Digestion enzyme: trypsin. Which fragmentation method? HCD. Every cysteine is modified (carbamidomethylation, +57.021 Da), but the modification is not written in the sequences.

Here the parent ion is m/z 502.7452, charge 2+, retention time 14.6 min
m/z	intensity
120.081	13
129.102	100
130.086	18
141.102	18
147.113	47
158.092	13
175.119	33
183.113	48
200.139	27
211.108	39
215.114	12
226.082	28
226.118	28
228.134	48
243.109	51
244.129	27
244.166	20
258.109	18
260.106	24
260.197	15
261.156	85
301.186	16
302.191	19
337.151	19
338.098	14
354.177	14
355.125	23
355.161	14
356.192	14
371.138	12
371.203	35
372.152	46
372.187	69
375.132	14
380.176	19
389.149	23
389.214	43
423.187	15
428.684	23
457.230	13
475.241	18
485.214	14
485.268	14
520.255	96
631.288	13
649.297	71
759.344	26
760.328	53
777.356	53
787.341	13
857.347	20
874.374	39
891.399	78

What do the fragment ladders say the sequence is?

At charge 2+, a precursor m/z of 502.7452 gives a neutral mass of 1003.476 Da.

y series, C-terminal end first, starting from the mass of water plus a proton (19.018):
y1 147.113: +128.095 = K
y2 261.156: +114.043 = N
y3 389.214: +128.058 = Q
y4 520.255: +131.041 = M
y5 649.297: +129.042 = E
y6 777.356: +128.059 = Q
y7 891.399: +114.043 = N
Whole peptide (MH+) minus the last y ion: 113.08 = L/I

b series, reading in from the N-terminus, initial value a proton (1.007):
b2 228.134: +227.127 = tentatively A + R, or L/I + N, or Q + V, order unknown
b3 356.192: +128.058 = Q

The peptide INQEMQNK is the match, with a theoretical mass of 1003.476 Da. The mass differences alone cannot distinguish L from I.

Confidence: secure
Explained peaks: 147.11 is y1, 261.16 is y2, 389.21 is y3, 520.26 is y4, 649.30 is y5, 777.36 is y6, 891.40 is y7, 228.13 is b2, 356.19 is b3, 129.10 is y1-18, 130.09 is y1-17, 244.13 is y2-17, 371.20 is y3-18, 372.19 is y3-17, 631.29 is y5-18, 759.34 is y6-18, 760.33 is y6-17, 380.18 is y6-18^2+, 874.37 is y7-17, 211.11 is b2-17, 200.14 is a2, 215.11 is int. NQ-28, 243.11 is int. NQ, 258.11 is int. QE, 260.11 is int. MQ, 371.14 is int. QEM-18, 372.15 is int. NQE, 389.15 is int. QEM